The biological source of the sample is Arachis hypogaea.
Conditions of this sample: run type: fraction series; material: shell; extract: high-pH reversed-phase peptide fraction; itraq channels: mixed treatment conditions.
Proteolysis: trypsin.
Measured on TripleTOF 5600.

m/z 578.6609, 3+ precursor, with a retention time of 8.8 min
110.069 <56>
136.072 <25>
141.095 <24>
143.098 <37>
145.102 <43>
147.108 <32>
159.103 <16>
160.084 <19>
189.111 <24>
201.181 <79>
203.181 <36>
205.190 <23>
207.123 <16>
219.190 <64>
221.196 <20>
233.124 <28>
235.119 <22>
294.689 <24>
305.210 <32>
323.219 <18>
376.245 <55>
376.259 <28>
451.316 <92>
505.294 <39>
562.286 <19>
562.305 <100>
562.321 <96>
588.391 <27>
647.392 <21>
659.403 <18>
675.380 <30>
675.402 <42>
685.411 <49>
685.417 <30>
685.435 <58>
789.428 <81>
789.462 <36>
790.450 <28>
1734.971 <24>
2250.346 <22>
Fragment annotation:
451.316  y1
294.689  y2++
685.435  y3
376.245  b1
505.294  b2
562.321  b3
675.402  b4
789.428  b5
110.069  H immonium
305.210  cleaved tag
Peptide candidates:
- [iTRAQ8plex]-AEGINPYPHK[iTRAQ8plex] (prob. 0.99)
PTMs: an iTRAQ 8-plex tag on the N-terminus and an iTRAQ 8-plex tag on K10 | Elemental formula: C65[13C]14H124N20[15N]2O21 | Precursor error: -6.5 ppm | Explained intensity: 38% | Protein: Lysine--tRNA ligase (Ahy_A01g001534, A0A445ENV4) | Residues: 119-128 | Neutral mass: 1732.961 Da | Residues the ladder does not order: P6-Y7